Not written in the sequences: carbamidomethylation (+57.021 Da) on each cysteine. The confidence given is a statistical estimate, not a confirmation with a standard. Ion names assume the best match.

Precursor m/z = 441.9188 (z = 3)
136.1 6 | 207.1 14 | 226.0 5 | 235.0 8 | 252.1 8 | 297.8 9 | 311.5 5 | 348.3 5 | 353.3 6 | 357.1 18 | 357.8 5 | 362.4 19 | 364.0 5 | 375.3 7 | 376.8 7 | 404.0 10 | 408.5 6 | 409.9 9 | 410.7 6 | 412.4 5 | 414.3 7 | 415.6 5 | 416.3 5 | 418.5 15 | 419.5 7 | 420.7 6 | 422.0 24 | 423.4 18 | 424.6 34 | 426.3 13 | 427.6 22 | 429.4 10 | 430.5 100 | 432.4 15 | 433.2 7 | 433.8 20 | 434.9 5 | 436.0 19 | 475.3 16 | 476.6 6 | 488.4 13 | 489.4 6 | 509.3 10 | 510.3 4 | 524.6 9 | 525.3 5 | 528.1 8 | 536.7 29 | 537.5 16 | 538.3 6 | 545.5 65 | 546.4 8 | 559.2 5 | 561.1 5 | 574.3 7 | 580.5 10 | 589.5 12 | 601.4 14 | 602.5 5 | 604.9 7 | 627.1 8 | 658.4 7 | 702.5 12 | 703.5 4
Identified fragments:
m/z 375.3: y3+
m/z 488.4: y4+
m/z 601.4: y5+
m/z 702.5: y6+
m/z 408.5: y7++
m/z 545.5: y9++
m/z 627.1: y10++
m/z 235.0: b2+
m/z 509.3: b4+
m/z 362.4: b6++
m/z 475.3: b8++
m/z 589.5: b10++
m/z 409.9: b7-H2O++
m/z 580.5: b10-H2O++
m/z 207.1: a2+
m/z 418.5: y10+++ or b7++
m/z 436.0: precursor-H2O+++
m/z 136.1: Imm-Y
m/z 489.4: y4+ isotope
m/z 510.3: b4+ isotope
m/z 602.5: y5+ isotope
m/z 703.5: y6+ isotope
Likeliest peptide: AYHHITLLVEK (high, 99%)
Modified residues: none
Elemental formula: C62H98N16O16
Precursor mass error: -0.1 ppm
Intensity explained: 36%
Bond coverage: 8 of 10
Protein: tRNA ligase phosphodiesterase domain-containing protein (CHLRE_07g352800v5, A0A2K3DLH3)
Position in protein: 1323-1333
Observed mass: 1322.735 Da
Residues the ladder does not order: V9-E10

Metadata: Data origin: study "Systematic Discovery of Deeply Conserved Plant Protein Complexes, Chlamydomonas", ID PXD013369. Source organism: Chlamydomonas reinhardtii. Sample conditions: run type: fraction series; strain: UTEX 2337 (cell wall-less); material: whole cells; extract: nuclear extract (CelLytic PN kit); method: size exclusion fractionation (BioSep-SEC-s4000), Orbitrap Fusion; fraction: 27. Digestion enzyme: trypsin. Fragments were measured at unit resolution, so match them within 0.5 m/z.